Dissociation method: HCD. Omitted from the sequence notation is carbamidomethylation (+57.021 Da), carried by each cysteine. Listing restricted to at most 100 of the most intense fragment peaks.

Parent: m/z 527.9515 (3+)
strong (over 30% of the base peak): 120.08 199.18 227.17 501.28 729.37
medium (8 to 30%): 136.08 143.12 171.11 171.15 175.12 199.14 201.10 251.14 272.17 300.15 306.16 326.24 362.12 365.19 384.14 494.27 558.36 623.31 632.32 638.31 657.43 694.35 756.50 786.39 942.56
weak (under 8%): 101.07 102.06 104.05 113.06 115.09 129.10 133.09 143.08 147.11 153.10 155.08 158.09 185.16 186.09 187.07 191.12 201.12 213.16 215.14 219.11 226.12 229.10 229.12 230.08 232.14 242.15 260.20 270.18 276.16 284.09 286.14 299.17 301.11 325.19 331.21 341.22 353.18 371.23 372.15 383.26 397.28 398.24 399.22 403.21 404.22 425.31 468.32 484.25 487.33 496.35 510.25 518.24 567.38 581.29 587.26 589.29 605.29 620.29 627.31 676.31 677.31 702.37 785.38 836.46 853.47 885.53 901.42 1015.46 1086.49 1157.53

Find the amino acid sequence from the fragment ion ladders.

Neutral mass 1580.833 Da (precursor m/z 527.9515, 3+).

y series, C-terminal end first, starting from the mass of water plus a proton (19.018):
y1 175.12: +156.10 = R
y2 276.16: +101.04 = T
y3 404.22: +128.06 = Q
y4 501.28: +97.06 = P
y5 632.32: +131.04 = M
y6 729.37: +97.05 = P
y7 786.39: +57.02 = G
y8 901.42: +115.03 = D
y9 1015.46: +114.04 = N
y10 1086.49: +71.03 = A
y11 1157.53: +71.04 = A
From the final y ion to the full peptide (MH+): 424.31 = a stretch of undetermined residues

In the b series, reading runs from the N-terminus and begins at a proton (1.007):
b2 227.17: +226.16 = tentatively L/I + L/I
b3 326.24: +99.07 = V
b4 425.31: +99.07 = V
b5 496.35: +71.04 = A
b6 567.38: +71.03 = A
b ion 853.47: +286.09 = a stretch of undetermined residues

That gives <gap 226.16>VVAANDGPMPQTR; these steps do not settle the rest.

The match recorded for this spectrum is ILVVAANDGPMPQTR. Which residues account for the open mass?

The gap of 226.16 is IL, calculated 226.168.
Calculated mass 1580.834 Da; observed 1580.833 Da.

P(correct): 0.99
Marked peaks: 501.28 is y4 | 199.18 is a2 | 227.17 is b2 | 729.37 is y6 | 786.39 is y7 | 171.11 is int VA | 251.14 is y4^2 | 175.12 is y1 | 171.15 is int VV-28 | 326.24 is b3 | 632.32 is y5 | 199.14 is int VV | 143.12 is int VA-28 | 201.10 is int PM-28 | 365.19 is y6^2 | 185.16 is int LV-28 | 213.16 is int LV | 226.12 is int PQ | 901.42 is y8 | 484.25 is y4-17 | 404.22 is y3 | 230.08 is int ND | 496.35 is b5 | 276.16 is y2 | 270.18 is int VVA | 229.10 is int PM | 1015.46 is y9 | 383.26 is int LVVA | 242.15 is int VAA | 836.46 is b9-17 | 372.15 is int AAND | 1157.53 is y11 | 1086.49 is y10 | 155.08 is int GP | 425.31 is b4 | 158.09 is y1-17 | 853.47 is b9 | 143.08 is int AA | 341.22 is int VVAA | 301.11 is int AND | 186.09 is int AN | 115.09 is int AA-28 | 567.38 is b6 | 104.05 is imm(M) | 620.29 is y12-17^2 | 101.07 is imm(Q)